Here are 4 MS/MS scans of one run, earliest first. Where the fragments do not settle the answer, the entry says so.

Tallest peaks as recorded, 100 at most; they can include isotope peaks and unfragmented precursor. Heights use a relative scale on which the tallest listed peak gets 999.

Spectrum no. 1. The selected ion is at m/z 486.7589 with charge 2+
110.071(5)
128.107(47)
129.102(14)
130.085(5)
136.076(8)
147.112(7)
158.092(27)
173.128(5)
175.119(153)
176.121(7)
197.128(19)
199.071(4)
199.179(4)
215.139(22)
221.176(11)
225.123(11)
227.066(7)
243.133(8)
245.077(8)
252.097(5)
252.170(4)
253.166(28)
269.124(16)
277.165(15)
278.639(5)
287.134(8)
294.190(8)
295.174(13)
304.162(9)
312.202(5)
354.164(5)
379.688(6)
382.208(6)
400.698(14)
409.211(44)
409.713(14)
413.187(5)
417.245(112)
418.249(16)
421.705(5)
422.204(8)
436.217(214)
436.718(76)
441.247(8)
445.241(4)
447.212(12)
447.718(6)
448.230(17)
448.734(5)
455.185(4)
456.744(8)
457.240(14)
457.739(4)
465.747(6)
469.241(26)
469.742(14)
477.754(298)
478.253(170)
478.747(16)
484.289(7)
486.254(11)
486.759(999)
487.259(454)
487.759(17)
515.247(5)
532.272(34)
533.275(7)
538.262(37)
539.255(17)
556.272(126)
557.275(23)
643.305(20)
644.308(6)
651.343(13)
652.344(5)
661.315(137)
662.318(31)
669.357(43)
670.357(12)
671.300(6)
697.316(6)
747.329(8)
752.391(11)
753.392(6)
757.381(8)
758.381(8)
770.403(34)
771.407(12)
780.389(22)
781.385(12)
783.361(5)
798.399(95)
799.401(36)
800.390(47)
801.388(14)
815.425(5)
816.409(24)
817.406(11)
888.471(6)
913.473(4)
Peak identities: 175.119 [y1+]; 304.162 [y2+]; 417.245 [y3+]; 532.272 [y4+]; 661.315 [y5+]; 409.211 [y6++]; 312.202 [b2+]; 441.247 [b3+]; 556.272 [b4+]; 278.639 [b4++]; 669.357 [b5+]; 798.399 [b6+]; 158.092 [y1-NH3+]; 287.134 [y2-NH3+]; 515.247 [y4-NH3+]; 643.305 [y5-H2O+]; 800.390 [y6-NH3+]; 400.698 [y6-NH3++]; 294.190 [b2-H2O+]; 295.174 [b2-NH3+]; 538.262 [b4-H2O+]; 651.343 [b5-H2O+]; 780.389 [b6-H2O+]; 128.107 [a1+]; 770.403 [a6+]; 477.754 [p-H2O++]; 486.759 [p++]; 215.139 [internal-LE-CO]; 225.123 [internal-LE-H2O]; 227.066 [internal-ED-H2O]; 243.133 [internal-LE]; 245.077 [internal-ED]; 176.121 [y1+ isotope]; 409.713 [y6++ isotope]; 418.249 [y3+ isotope]; 478.253 [p-H2O++ isotope]; 487.259 [p++ isotope]; 487.759 [p++ 2nd isotope]; 533.275 [y4+ isotope]; 557.275 [b4+ isotope]; 644.308 [y5-H2O+ isotope]; 652.344 [b5-H2O+ isotope]; 662.318 [y5+ isotope]; 670.357 [b5+ isotope]; 771.407 [a6+ isotope]; 799.401 [b6+ isotope]; 801.388 [y6-NH3+ isotope]
Assignment: [Acetyl]-LREDLER, probable

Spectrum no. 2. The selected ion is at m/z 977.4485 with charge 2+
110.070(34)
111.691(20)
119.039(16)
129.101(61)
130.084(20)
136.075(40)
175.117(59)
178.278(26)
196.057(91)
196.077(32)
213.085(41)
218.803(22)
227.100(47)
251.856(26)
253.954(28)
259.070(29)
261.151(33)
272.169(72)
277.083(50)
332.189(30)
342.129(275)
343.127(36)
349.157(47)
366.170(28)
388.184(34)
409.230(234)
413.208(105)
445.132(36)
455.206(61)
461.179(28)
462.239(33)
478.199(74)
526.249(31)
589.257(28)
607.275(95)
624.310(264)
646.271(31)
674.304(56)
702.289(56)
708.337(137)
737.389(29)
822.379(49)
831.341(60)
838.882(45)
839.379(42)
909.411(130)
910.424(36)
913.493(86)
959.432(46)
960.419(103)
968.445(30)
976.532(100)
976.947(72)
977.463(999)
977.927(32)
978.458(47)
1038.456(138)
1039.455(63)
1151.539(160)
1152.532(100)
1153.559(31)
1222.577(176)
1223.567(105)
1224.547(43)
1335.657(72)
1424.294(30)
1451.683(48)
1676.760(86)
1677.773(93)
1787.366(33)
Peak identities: 175.117 [y1+]; 272.169 [y2+]; 409.230 [y3+]; 708.337 [y6+]; 822.379 [y7+]; 909.411 [y8+]; 455.206 [y8++]; 1038.456 [y9+]; 1151.539 [y10+]; 1222.577 [y11+]; 1335.657 [y12+]; 1676.760 [y15+]; 838.882 [y15++]; 277.083 [b2+]; 213.085 [b2-CH4SO+]; 259.070 [b2-H2O+]; 342.129 [internal-PED]; 526.249 [internal-PEDLA]; 110.070 [imm(H)]; 839.379 [y15++ isotope]; 1039.455 [y9+ isotope]; 1152.532 [y10+ isotope]; 1677.773 [y15+ isotope]
Assignment: EM[Oxidation]PEDLALESNPSDHPR as its M+1 isotope, probable

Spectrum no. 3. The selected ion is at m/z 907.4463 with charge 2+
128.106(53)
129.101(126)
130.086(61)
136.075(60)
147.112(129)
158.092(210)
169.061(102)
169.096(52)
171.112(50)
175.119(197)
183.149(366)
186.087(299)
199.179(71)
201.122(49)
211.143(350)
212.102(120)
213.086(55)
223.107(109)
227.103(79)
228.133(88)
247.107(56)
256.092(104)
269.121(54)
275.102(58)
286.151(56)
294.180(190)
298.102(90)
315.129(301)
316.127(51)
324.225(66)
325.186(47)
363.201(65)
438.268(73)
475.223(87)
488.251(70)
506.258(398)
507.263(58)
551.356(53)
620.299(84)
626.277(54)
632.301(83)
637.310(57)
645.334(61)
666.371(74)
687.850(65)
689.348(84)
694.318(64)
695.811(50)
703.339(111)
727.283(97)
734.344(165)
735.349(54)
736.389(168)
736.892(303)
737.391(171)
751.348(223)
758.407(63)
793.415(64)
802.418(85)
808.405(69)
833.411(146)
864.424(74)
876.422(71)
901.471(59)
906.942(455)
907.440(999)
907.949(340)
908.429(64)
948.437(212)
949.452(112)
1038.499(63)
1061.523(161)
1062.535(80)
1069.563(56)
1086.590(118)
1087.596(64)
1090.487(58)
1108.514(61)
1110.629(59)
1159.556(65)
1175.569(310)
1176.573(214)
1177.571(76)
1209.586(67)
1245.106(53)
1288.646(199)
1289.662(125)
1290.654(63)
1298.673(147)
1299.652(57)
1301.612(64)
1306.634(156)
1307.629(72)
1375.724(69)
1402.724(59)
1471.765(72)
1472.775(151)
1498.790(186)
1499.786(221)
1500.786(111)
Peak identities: 147.112 [y1+]; 294.180 [y2+]; 506.258 [y4+]; 620.299 [y5+]; 734.344 [y6+]; 833.411 [y7+]; 948.437 [y8+]; 1061.523 [y9+]; 1175.569 [y10+]; 1288.646 [y11+]; 1498.790 [y13+]; 186.087 [b2+]; 315.129 [b3+]; 129.101 [y1-H2O+]; 130.086 [y1-NH3+]; 488.251 [y4-H2O+]; 169.061 [b2-NH3+]; 298.102 [b3-NH3+]; 158.092 [a2+]; 324.225 [internal-PLI]; 438.268 [internal-PLIN]; 551.356 [internal-PLINL]; 507.263 [y4+ isotope]; 735.349 [y6+ isotope]; 1062.535 [y9+ isotope]; 1176.573 [y10+ isotope]; 1177.571 [y10+ 2nd isotope]; 1499.786 [y13+ isotope]; 1500.786 [y13+ 2nd isotope]
Assignment: NAEPLINLDVNNPDFK as its M+1 isotope, uncertain

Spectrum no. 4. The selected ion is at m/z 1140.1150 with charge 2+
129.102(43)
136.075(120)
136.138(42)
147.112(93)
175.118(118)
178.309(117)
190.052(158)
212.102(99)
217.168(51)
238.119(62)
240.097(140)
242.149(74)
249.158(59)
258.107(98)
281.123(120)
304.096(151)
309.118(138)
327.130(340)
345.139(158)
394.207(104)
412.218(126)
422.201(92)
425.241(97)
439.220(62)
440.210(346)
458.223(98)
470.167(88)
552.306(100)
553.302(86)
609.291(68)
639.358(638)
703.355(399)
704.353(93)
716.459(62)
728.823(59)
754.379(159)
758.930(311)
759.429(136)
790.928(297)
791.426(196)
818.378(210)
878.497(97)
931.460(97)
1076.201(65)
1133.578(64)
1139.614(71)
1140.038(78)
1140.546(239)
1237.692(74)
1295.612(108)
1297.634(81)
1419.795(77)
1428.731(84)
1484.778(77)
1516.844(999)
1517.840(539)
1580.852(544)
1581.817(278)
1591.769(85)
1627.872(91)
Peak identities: 175.118 [y1+]; 703.355 [y7+]; 818.378 [y8+]; 931.460 [y9+]; 1580.852 [y15+]; 790.928 [y15++]; 258.107 [b2+]; 345.139 [b3+]; 458.223 [b4+]; 425.241 [y4-NH3+]; 639.358 [y7-CH4SO+]; 754.379 [y8-CH4SO+]; 1419.795 [y14-CH4SO+]; 1516.844 [y15-CH4SO+]; 758.930 [y15-CH4SO++]; 240.097 [b2-H2O+]; 327.130 [b3-H2O+]; 440.210 [b4-H2O+]; 553.302 [b5-H2O+]; 704.353 [y7+ isotope]; 759.429 [y15-CH4SO++ isotope]; 791.426 [y15++ isotope]; 1517.840 [y15-CH4SO+ isotope]
Assignment: EQSLLQPPTLQLLN[Deamidated]GM[Oxidation]GPLGR, probable

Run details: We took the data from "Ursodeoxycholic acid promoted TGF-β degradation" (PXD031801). Sample: Mus musculus. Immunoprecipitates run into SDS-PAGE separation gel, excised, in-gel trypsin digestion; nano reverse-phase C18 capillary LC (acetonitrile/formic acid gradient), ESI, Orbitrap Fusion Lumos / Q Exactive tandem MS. The proteins had been digested by trypsin. Run on Orbitrap Fusion Lumos, fragmented with HCD.